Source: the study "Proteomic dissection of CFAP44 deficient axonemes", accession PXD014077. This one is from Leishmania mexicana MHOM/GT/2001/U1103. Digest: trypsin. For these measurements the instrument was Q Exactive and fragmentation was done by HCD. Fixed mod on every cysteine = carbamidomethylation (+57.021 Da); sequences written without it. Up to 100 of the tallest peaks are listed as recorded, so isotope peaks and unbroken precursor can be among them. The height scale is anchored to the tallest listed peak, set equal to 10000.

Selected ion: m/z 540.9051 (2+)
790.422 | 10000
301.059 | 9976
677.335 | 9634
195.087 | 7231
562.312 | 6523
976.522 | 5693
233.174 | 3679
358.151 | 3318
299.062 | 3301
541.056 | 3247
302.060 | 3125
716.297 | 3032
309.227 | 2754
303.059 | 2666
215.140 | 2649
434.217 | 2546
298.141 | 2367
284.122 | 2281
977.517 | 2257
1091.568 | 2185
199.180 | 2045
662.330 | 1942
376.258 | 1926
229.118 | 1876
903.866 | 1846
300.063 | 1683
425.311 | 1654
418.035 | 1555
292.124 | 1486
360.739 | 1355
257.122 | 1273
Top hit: unidentified